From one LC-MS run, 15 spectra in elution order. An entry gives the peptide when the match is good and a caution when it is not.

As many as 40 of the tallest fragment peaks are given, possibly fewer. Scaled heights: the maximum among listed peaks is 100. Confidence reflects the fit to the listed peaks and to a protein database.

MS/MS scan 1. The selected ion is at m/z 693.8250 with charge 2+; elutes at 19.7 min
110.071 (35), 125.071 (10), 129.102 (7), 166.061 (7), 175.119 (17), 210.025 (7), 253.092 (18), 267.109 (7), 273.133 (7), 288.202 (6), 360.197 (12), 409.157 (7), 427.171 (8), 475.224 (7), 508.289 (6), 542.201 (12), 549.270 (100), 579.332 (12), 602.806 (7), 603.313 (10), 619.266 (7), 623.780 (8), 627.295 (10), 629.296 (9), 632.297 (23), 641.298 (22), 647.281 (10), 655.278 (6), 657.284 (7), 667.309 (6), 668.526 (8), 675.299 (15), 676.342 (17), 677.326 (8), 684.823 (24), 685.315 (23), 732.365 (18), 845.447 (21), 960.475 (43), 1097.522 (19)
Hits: {"SW(ox)HDIEKDNAR": "75%"}
Fragment assignments:
110.071 35 imm H
125.071 10 ?
129.102 7 ?
166.061 7 ?
175.119 17 y1
210.025 7 ?
253.092 18 int(HD)
267.109 7 ?
273.133 7 ?
288.202 6 ?
360.197 12 y3
409.157 7 b3-H2O
427.171 8 b3
475.224 7 y4
508.289 6 ?
542.201 12 b4
549.270 100 y9²⁺
579.332 12 ?
602.806 7 ?
603.313 10 y5
619.266 7 ?
623.780 8 ?
627.295 10 ?
629.296 9 ?
632.297 23 ?
641.298 22 y10-H2O²⁺
647.281 10 ?
655.278 6 b5
657.284 7 ?
667.309 6 ?
668.526 8 ?
675.299 15 ?
676.342 17 ?
677.326 8 ?
684.823 24 precursor-H2O²⁺
685.315 23 precursor-NH3²⁺
732.365 18 y6
845.447 21 y7
960.475 43 y8
1097.522 19 y9

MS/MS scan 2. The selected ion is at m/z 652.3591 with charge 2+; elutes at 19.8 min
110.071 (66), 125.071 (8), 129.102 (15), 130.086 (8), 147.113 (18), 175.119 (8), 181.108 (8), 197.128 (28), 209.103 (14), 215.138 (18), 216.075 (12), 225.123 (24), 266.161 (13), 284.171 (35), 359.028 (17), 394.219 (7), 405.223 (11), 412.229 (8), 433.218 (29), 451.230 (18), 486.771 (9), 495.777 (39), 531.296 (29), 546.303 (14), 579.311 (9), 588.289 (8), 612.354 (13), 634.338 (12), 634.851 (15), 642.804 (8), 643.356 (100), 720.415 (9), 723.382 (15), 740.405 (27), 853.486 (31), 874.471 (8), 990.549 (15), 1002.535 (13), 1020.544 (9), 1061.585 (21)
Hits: {"(ac)-TVAHIQTVQHK": "90%"}
PTMs: acetylation on the N-terminus; Precursor error: -0.6 ppm; Organism: Mus musculus; Residues the ladder does not order: T1-V2, Q6-V8
Fragment assignments:
110.071 66 imm H
125.071 8 ?
129.102 15 y1-H2O
130.086 8 y1-NH3
147.113 18 y1
175.119 8 ?
181.108 8 int(AH-CO)
197.128 28 ?
209.103 14 int(AH)
215.138 18 a2
216.075 12 ?
225.123 24 b2-H2O
266.161 13 y2-H2O
284.171 35 y2
359.028 17 ?
394.219 7 y3-H2O
405.223 11 ?
412.229 8 y3
433.218 29 b4-H2O
451.230 18 b4
486.771 9 y8-H2O²⁺
495.777 39 y8²⁺
531.296 29 y9²⁺
546.303 14 b5-H2O
579.311 9 b10²⁺
588.289 8 ?
612.354 13 ?
634.338 12 ?
634.851 15 ?
642.804 8 ?
643.356 100 precursor-H2O²⁺
720.415 9 ?
723.382 15 y6-NH3
740.405 27 y6
853.486 31 y7
874.471 8 b8-H2O
990.549 15 y8
1002.535 13 b9-H2O
1020.544 9 b9
1061.585 21 y9

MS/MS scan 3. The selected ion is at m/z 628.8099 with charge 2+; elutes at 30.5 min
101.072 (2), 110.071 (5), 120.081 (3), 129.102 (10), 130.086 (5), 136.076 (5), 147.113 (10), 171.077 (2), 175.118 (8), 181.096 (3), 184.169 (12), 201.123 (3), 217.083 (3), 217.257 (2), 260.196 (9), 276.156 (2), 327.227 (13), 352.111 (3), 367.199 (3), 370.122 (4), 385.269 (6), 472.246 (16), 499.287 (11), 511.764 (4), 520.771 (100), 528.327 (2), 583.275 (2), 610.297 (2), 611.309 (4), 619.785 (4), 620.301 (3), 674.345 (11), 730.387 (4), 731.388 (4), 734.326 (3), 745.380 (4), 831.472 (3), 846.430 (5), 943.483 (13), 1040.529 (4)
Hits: {"TDPPTAPTTAER": "99%"}
PTMs: none; Precursor error: +0.6 ppm; Organism: Mus musculus; Residues the ladder does not order: T1-D2, P7-E11
Fragment assignments:
101.072 2 ?
110.071 5 ?
120.081 3 ?
129.102 10 ?
130.086 5 ?
136.076 5 ?
147.113 10 ?
171.077 2 ?
175.118 8 y1
181.096 3 ?
184.169 12 ?
201.123 3 ?
217.083 3 b2
217.257 2 ?
260.196 9 ?
276.156 2 ?
327.227 13 ?
352.111 3 ?
367.199 3 int(PPTA)
370.122 4 ?
385.269 6 ?
472.246 16 y9²⁺
499.287 11 ?
511.764 4 y10-H2O²⁺
520.771 100 y10²⁺
528.327 2 ?
583.275 2 b6
610.297 2 ?
611.309 4 ?
619.785 4 ?
620.301 3 precursor-NH3²⁺
674.345 11 y6
730.387 4 ?
731.388 4 ?
734.326 3 ?
745.380 4 y7
831.472 3 ?
846.430 5 y8
943.483 13 y9
1040.529 4 y10

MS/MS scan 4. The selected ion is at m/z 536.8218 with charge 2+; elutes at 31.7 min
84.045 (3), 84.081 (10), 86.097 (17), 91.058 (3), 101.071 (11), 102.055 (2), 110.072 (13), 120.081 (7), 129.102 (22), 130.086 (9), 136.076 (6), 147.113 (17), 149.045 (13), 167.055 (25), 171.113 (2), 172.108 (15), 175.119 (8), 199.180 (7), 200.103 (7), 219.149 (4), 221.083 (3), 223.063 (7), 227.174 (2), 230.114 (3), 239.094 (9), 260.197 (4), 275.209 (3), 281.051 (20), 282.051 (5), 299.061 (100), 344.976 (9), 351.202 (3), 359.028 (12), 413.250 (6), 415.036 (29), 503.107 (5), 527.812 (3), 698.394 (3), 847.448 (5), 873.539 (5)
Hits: {"(cam)-AATALKDVVK": "35%"}
Fragment assignments:
84.045 3 ?
84.081 10 imm K-NH3
86.097 17 imm L/I
91.058 3 ?
101.071 11 a1
102.055 2 ?
110.072 13 ?
120.081 7 ?
129.102 22 y1-H2O
130.086 9 y1-NH3
136.076 6 ?
147.113 17 y1
149.045 13 ?
167.055 25 ?
171.113 2 ?
172.108 15 a2
175.119 8 ?
199.180 7 ?
200.103 7 b2
219.149 4 ?
221.083 3 ?
223.063 7 ?
227.174 2 ?
230.114 3 ?
239.094 9 ?
260.197 4 ?
275.209 3 ?
281.051 20 ?
282.051 5 ?
299.061 100 ?
344.976 9 ?
351.202 3 ?
359.028 12 ?
413.250 6 ?
415.036 29 ?
503.107 5 ?
527.812 3 precursor-H2O²⁺
698.394 3 ?
847.448 5 ?
873.539 5 y8

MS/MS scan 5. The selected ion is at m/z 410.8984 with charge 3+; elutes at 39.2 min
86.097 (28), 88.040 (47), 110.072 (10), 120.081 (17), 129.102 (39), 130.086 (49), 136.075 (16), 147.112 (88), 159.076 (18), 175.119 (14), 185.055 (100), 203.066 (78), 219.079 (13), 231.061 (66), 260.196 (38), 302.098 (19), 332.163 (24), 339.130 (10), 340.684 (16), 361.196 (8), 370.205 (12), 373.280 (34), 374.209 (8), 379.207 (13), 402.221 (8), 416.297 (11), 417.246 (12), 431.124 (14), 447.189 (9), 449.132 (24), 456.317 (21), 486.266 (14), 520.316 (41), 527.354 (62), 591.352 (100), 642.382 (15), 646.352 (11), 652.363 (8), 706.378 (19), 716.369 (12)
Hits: {"S(fo)RLTVDDIRK": "30%"}
Fragment assignments:
86.097 28 imm L/I
88.040 47 a1
110.072 10 ?
120.081 17 ?
129.102 39 y1-H2O
130.086 49 y1-NH3
136.075 16 ?
147.112 88 y1
159.076 18 ?
175.119 14 ?
185.055 100 ?
203.066 78 ?
219.079 13 ?
231.061 66 ?
260.196 38 ?
302.098 19 ?
332.163 24 ?
339.130 10 ?
340.684 16 ?
361.196 8 ?
370.205 12 ?
373.280 34 ?
374.209 8 ?
379.207 13 ?
402.221 8 ?
416.297 11 y3
417.246 12 ?
431.124 14 ?
447.189 9 ?
449.132 24 ?
456.317 21 ?
486.266 14 b4
520.316 41 ?
527.354 62 ?
591.352 100 ?
642.382 15 ?
646.352 11 y5
652.363 8 ?
706.378 19 ?
716.369 12 ?

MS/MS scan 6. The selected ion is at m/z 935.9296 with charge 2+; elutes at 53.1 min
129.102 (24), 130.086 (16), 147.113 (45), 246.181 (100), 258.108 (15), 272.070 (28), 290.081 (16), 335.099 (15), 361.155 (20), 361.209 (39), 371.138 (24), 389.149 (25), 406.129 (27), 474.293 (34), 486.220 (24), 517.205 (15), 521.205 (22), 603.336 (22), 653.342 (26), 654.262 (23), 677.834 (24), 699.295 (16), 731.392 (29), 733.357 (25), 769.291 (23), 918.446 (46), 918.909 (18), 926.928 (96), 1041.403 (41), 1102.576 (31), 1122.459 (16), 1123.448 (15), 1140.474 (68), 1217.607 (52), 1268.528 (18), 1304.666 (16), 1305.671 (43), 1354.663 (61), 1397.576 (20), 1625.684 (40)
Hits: {"(ac)-C(cam)SVQHDSNAVQELDVK": "65%"}
Fragment assignments:
129.102 24 y1-H2O
130.086 16 y1-NH3
147.113 45 y1
246.181 100 y2
258.108 15 int(QE)
272.070 28 b2-H2O
290.081 16 b2
335.099 15 ?
361.155 20 a3
361.209 39 y3
371.138 24 b3-H2O
389.149 25 b3
406.129 27 ?
474.293 34 y4
486.220 24 int(QELD)
517.205 15 b4
521.205 22 b9²⁺
603.336 22 y5
653.342 26 ?
654.262 23 b5
677.834 24 y12²⁺
699.295 16 b12²⁺
731.392 29 y6
733.357 25 y13-NH3²⁺
769.291 23 b6
918.446 46 ?
918.909 18 ?
926.928 96 precursor-H2O²⁺
1041.403 41 b9
1102.576 31 y10
1122.459 16 b10-H2O
1123.448 15 b10-NH3
1140.474 68 b10
1217.607 52 y11
1268.528 18 b11
1304.666 16 ?
1305.671 43 ?
1354.663 61 y12
1397.576 20 b12
1625.684 40 b14

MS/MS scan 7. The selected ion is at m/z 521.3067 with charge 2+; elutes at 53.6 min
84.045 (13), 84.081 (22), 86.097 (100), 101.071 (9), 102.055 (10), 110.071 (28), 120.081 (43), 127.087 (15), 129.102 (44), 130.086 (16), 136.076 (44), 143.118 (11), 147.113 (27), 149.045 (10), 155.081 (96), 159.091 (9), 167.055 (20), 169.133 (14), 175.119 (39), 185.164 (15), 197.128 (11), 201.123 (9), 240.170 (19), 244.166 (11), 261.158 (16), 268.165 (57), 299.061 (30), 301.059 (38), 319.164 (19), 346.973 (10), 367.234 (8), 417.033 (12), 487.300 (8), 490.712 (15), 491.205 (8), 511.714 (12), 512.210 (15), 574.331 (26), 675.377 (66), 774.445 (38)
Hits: {"(+26)-AGIVTSLQAR": "85%"}
PTMs: an acetaldehyde adduct on the N-terminus; Precursor error: +1.0 ppm; Organism: Mus musculus; Residues the ladder does not order: A1-G2, L7-A9
Fragment assignments:
84.045 13 imm Q-NH3
84.081 22 ?
86.097 100 imm L/I
101.071 9 imm Q
102.055 10 ?
110.071 28 ?
120.081 43 ?
127.087 15 a2
129.102 44 ?
130.086 16 ?
136.076 44 ?
143.118 11 ?
147.113 27 ?
149.045 10 ?
155.081 96 b2
159.091 9 ?
167.055 20 ?
169.133 14 ?
175.119 39 y1
185.164 15 ?
197.128 11 ?
201.123 9 int(VT)
240.170 19 a3
244.166 11 ?
261.158 16 ?
268.165 57 b3
299.061 30 ?
301.059 38 ?
319.164 19 ?
346.973 10 ?
367.234 8 b4
417.033 12 ?
487.300 8 y4
490.712 15 ?
491.205 8 ?
511.714 12 ?
512.210 15 ?
574.331 26 y5
675.377 66 y6
774.445 38 y7

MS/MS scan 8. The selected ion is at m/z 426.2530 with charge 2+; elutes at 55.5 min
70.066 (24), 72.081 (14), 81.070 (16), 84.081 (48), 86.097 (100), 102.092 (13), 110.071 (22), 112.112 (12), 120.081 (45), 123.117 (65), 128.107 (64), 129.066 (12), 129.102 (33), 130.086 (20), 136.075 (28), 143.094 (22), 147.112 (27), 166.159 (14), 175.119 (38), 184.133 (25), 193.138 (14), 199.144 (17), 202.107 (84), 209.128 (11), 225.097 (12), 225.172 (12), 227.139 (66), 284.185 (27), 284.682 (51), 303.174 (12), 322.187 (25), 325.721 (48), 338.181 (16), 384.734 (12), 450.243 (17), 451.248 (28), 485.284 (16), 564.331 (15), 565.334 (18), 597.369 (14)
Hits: unidentified

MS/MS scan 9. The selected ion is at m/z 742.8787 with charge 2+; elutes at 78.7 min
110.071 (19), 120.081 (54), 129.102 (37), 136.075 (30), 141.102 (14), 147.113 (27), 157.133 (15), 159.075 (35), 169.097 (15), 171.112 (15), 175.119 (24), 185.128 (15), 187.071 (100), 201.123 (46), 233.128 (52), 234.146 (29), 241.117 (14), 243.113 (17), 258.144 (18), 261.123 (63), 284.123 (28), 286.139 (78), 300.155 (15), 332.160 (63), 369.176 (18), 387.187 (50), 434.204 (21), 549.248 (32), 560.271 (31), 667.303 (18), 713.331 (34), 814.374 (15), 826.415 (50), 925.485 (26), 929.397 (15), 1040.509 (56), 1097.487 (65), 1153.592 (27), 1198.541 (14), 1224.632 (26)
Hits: {"(ac)-AFALDVINSAHER": "65%"}
Fragment assignments:
110.071 19 imm H
120.081 54 imm F
129.102 37 ?
136.075 30 ?
141.102 14 ?
147.113 27 ?
157.133 15 int(AL-CO)
159.075 35 int(SA)
169.097 15 ?
171.112 15 ?
175.119 24 y1
185.128 15 int(AL)
187.071 100 ?
201.123 46 ?
233.128 52 a2
234.146 29 ?
241.117 14 ?
243.113 17 b2-H2O
258.144 18 ?
261.123 63 b2
284.123 28 ?
286.139 78 ?
300.155 15 int(ALD)
332.160 63 b3
369.176 18 ?
387.187 50 ?
434.204 21 ?
549.248 32 ?
560.271 31 b5
667.303 18 ?
713.331 34 y6
814.374 15 ?
826.415 50 y7
925.485 26 y8
929.397 15 ?
1040.509 56 y9
1097.487 65 ?
1153.592 27 y10
1198.541 14 ?
1224.632 26 y11

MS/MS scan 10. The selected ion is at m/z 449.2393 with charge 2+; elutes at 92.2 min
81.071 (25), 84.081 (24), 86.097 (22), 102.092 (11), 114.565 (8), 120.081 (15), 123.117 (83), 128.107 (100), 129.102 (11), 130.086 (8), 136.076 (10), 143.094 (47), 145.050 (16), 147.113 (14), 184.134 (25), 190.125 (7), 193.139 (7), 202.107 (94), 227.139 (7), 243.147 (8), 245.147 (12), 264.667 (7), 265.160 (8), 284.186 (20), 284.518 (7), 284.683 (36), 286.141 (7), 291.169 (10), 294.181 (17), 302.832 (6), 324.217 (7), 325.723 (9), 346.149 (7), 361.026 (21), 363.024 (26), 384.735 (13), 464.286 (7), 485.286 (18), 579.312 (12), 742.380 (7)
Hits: {"(ac)-LYDGLFK": "75%"}
Fragment assignments:
81.071 25 ?
84.081 24 imm K-NH3
86.097 22 imm L/I
102.092 11 ?
114.565 8 ?
120.081 15 imm F
123.117 83 ?
128.107 100 a1
129.102 11 y1-H2O
130.086 8 y1-NH3
136.076 10 imm Y
143.094 47 ?
145.050 16 ?
147.113 14 y1
184.134 25 ?
190.125 7 ?
193.139 7 ?
202.107 94 ?
227.139 7 ?
243.147 8 ?
245.147 12 ?
264.667 7 ?
265.160 8 ?
284.186 20 ?
284.518 7 ?
284.683 36 ?
286.141 7 int(DGL)
291.169 10 a2
294.181 17 y2
302.832 6 ?
324.217 7 ?
325.723 9 ?
346.149 7 ?
361.026 21 ?
363.024 26 ?
384.735 13 ?
464.286 7 y4
485.286 18 ?
579.312 12 y5
742.380 7 y6

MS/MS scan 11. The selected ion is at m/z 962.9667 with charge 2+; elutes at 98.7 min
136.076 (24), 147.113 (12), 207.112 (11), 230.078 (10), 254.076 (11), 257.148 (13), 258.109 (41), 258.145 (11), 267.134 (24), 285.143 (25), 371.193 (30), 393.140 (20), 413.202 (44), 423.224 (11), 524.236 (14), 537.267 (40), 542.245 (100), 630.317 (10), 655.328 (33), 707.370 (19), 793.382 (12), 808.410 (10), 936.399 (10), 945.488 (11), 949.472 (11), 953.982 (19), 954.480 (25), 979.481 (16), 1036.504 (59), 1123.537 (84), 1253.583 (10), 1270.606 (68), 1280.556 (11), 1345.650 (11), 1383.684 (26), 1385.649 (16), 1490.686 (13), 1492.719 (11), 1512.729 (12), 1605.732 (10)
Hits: {"(ac)-LEQELFSGGNTGINFEK": "85%"}
PTMs: acetylation on the N-terminus; Precursor error: -1.3 ppm; Residues the ladder does not order: L1-E2, G9-N10, G12-I13, F15-E16
Fragment assignments:
136.076 24 ?
147.113 12 y1
207.112 11 ?
230.078 10 ?
254.076 11 ?
257.148 13 a2
258.109 41 int(EQ)
258.145 11 y2-H2O
267.134 24 b2-H2O
285.143 25 b2
371.193 30 int(QEL)
393.140 20 ?
413.202 44 b3
423.224 11 y3
524.236 14 b4-H2O
537.267 40 y4
542.245 100 b4
630.317 10 ?
655.328 33 b5
707.370 19 y6
793.382 12 ?
808.410 10 y7
936.399 10 ?
945.488 11 ?
949.472 11 ?
953.982 19 ?
954.480 25 ?
979.481 16 y9
1036.504 59 y10
1123.537 84 y11
1253.583 10 y12-NH3
1270.606 68 y12
1280.556 11 ?
1345.650 11 ?
1383.684 26 y13
1385.649 16 ?
1490.686 13 ?
1492.719 11 ?
1512.729 12 y14
1605.732 10 ?

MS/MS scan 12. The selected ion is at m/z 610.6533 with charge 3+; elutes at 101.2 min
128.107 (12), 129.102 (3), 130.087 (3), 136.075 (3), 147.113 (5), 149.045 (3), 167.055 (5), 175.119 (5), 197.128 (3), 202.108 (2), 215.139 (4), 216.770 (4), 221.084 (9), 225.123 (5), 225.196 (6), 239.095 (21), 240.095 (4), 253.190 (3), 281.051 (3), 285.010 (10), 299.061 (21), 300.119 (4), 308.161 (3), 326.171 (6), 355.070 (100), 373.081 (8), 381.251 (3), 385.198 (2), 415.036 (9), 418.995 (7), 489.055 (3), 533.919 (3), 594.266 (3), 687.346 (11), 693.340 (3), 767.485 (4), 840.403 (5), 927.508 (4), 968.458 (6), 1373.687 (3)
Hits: {"(ac)-LSTLPSDFC(cam)GLTHLVK": "40%"}
Fragment assignments:
128.107 12 a1
129.102 3 y1-H2O
130.087 3 y1-NH3
136.075 3 ?
147.113 5 y1
149.045 3 ?
167.055 5 ?
175.119 5 ?
197.128 3 ?
202.108 2 ?
215.139 4 a2
216.770 4 ?
221.084 9 ?
225.123 5 b2-H2O
225.196 6 ?
239.095 21 ?
240.095 4 ?
253.190 3 ?
281.051 3 ?
285.010 10 ?
299.061 21 ?
300.119 4 ?
308.161 3 ?
326.171 6 b3-H2O
355.070 100 ?
373.081 8 ?
381.251 3 ?
385.198 2 ?
415.036 9 ?
418.995 7 ?
489.055 3 ?
533.919 3 ?
594.266 3 ?
687.346 11 y12²⁺
693.340 3 ?
767.485 4 ?
840.403 5 ?
927.508 4 y8
968.458 6 ?
1373.687 3 y12

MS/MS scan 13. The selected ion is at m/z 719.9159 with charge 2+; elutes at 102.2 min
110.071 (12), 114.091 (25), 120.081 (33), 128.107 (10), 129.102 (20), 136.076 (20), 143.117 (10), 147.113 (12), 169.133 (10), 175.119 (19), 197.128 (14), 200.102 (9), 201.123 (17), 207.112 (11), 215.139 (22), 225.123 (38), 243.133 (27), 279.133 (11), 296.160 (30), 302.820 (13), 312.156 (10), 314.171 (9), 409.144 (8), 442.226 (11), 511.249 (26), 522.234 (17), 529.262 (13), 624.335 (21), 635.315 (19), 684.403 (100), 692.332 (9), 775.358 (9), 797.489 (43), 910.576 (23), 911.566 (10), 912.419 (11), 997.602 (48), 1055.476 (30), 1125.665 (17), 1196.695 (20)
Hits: {"(ac)-VTAQSIIPGILER": "90%"}
PTMs: acetylation on the N-terminus; Precursor error: -1.3 ppm; Organism: Mus musculus; Residues the ladder does not order: V1-T2, P8-E12
Fragment assignments:
110.071 12 ?
114.091 25 a1
120.081 33 ?
128.107 10 ?
129.102 20 ?
136.076 20 ?
143.117 10 ?
147.113 12 ?
169.133 10 ?
175.119 19 y1
197.128 14 ?
200.102 9 int(AQ)
201.123 17 int(SI)
207.112 11 ?
215.139 22 a2
225.123 38 b2-H2O
243.133 27 b2
279.133 11 ?
296.160 30 b3-H2O
302.820 13 ?
312.156 10 ?
314.171 9 b3
409.144 8 ?
442.226 11 b4
511.249 26 b5-H2O
522.234 17 ?
529.262 13 b5
624.335 21 b6-H2O
635.315 19 ?
684.403 100 y6
692.332 9 ?
775.358 9 ?
797.489 43 y7
910.576 23 y8
911.566 10 ?
912.419 11 ?
997.602 48 y9
1055.476 30 ?
1125.665 17 y10
1196.695 20 y11

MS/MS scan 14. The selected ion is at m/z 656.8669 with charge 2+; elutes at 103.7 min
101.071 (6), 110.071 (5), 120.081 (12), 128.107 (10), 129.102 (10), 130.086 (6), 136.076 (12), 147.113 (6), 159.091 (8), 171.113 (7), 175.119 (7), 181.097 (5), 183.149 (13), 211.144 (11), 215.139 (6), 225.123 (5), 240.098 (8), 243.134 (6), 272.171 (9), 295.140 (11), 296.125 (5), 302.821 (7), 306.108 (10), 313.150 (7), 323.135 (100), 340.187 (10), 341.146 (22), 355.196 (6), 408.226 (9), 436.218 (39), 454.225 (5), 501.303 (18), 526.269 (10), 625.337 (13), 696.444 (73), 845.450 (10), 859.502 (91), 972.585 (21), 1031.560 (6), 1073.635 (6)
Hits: {"(fo)-NPTIYPLTLPR": "90%"}
PTMs: formylation on the N-terminus; Precursor error: +0.4 ppm; Residues the ladder does not order: N1-P2, P6-L9
Fragment assignments:
101.071 6 ?
110.071 5 ?
120.081 12 ?
128.107 10 ?
129.102 10 ?
130.086 6 ?
136.076 12 imm Y
147.113 6 ?
159.091 8 ?
171.113 7 ?
175.119 7 y1
181.097 5 ?
183.149 13 int(PL-CO)
211.144 11 int(PL)
215.139 6 int(TI)
225.123 5 ?
240.098 8 b2
243.134 6 ?
272.171 9 y2
295.140 11 ?
296.125 5 ?
302.821 7 ?
306.108 10 ?
313.150 7 a3
323.135 100 b3-H2O
340.187 10 ?
341.146 22 b3
355.196 6 ?
408.226 9 ?
436.218 39 b4-H2O
454.225 5 b4
501.303 18 ?
526.269 10 ?
625.337 13 ?
696.444 73 y6
845.450 10 ?
859.502 91 y7
972.585 21 y8
1031.560 6 ?
1073.635 6 y9

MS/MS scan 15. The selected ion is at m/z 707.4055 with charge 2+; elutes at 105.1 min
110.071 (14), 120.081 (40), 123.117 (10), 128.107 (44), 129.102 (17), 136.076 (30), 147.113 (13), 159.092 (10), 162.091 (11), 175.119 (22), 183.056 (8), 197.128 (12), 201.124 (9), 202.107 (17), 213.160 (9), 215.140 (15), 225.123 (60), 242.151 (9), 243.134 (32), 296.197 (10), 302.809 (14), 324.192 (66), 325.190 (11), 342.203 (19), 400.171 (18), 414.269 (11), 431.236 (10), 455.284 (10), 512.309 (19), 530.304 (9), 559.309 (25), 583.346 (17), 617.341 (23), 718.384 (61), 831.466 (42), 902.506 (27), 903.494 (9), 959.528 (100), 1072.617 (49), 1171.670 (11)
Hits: {"(ac)-LSVLGAITSVQQR": "85%"}
PTMs: acetylation on the N-terminus; Precursor error: -1.6 ppm; Organism: Mus musculus; Residues the ladder does not order: L1-S2
Fragment assignments:
110.071 14 ?
120.081 40 ?
123.117 10 ?
128.107 44 a1
129.102 17 ?
136.076 30 ?
147.113 13 ?
159.092 10 ?
162.091 11 ?
175.119 22 y1
183.056 8 ?
197.128 12 ?
201.124 9 ?
202.107 17 ?
213.160 9 int(VL)
215.140 15 a2
225.123 60 b2-H2O
242.151 9 int(LGA)
243.134 32 b2
296.197 10 ?
302.809 14 ?
324.192 66 b3-H2O
325.190 11 ?
342.203 19 b3
400.171 18 ?
414.269 11 ?
431.236 10 y3
455.284 10 b4
512.309 19 b5
530.304 9 y4
559.309 25 ?
583.346 17 b6
617.341 23 y5
718.384 61 y6
831.466 42 y7
902.506 27 y8
903.494 9 ?
959.528 100 y9
1072.617 49 y10
1171.670 11 y11

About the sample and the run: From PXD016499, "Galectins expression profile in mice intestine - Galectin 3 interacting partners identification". The sample is from Mus musculus. Sample details: strain: C57BL/6; material: jejunum enterocytes. The protease used was trypsin. Spectra were acquired by HCD fragmentation.